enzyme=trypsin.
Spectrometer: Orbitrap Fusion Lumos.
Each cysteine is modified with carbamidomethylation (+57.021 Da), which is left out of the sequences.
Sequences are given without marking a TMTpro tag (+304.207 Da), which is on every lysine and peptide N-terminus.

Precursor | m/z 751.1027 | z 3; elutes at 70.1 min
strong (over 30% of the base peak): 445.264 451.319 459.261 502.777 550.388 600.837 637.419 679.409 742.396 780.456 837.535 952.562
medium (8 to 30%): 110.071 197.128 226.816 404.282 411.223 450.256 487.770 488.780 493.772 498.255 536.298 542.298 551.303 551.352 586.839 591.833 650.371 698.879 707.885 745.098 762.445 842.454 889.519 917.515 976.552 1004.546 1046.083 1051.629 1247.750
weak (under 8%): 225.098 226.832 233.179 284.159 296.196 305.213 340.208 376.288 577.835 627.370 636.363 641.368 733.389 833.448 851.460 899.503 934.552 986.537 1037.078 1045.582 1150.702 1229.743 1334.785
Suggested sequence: VFQTHSPVVDSISVK [almost certain, 99%]
Explained intensity: 86% | Cleavages seen: 13 of 14 | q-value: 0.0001 | Order not fixed by the main ion series: S11-I12
Fragment assignments: {"451.319": "y1", "550.388": "y2", "637.419": "y3", "837.535": "y5", "952.562": "y6", "1051.629": "y7", "1150.702": "y8", "1247.750": "y9", "1334.785": "y10", "404.282": "b1", "551.352": "b2", "679.409": "b3", "780.456": "b4", "917.515": "b5", "459.261": "b5^2+", "1004.546": "b6", "502.777": "b6^2+", "551.303": "b7^2+", "600.837": "b8^2+", "650.371": "b9^2+", "707.885": "b10^2+", "851.460": "b13^2+", "934.552": "y6-H2O", "1229.743": "y9-H2O", "762.445": "b4-H2O", "899.503": "b5-H2O", "450.256": "b5-H2O^2+", "986.537": "b6-H2O", "493.772": "b6-H2O^2+", "542.298": "b7-H2O^2+", "591.833": "b8-H2O^2+", "641.368": "b9-H2O^2+", "698.879": "b10-H2O^2+", "742.396": "b11-H2O^2+", "842.454": "b13-H2O^2+", "376.288": "a1", "889.519": "a5", "976.552": "a6", "745.098": "parent-H2O^3+", "197.128": "internal PV", "225.098": "internal HS", "284.159": "internal SPV", "296.196": "internal PVV", "411.223": "internal PVVD", "498.255": "internal PVVDS", "110.071": "immonium H", "305.213": "tag ion"}